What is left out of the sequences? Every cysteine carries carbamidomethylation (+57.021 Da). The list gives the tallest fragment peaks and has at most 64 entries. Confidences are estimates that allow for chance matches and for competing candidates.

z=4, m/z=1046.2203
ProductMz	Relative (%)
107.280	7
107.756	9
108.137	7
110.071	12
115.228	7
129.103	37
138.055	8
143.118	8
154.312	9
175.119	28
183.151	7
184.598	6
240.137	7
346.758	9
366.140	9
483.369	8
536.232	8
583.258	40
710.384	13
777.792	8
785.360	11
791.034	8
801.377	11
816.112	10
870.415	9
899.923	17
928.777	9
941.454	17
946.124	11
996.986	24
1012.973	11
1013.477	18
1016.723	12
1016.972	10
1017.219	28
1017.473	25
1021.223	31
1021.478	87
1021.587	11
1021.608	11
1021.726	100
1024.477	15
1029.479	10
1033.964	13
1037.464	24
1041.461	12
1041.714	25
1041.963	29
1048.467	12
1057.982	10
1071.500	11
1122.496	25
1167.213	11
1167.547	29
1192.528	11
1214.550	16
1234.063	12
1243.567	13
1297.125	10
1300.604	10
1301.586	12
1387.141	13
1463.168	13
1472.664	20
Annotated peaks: no ion series assigned
Top hit: not identified
Neutral mass: 4180.852 Da

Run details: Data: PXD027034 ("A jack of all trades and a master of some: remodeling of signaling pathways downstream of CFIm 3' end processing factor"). The sample was sourced from Homo sapiens. Sample details: material: cultured cells (cell line). Spectrometer: Q Exactive HF.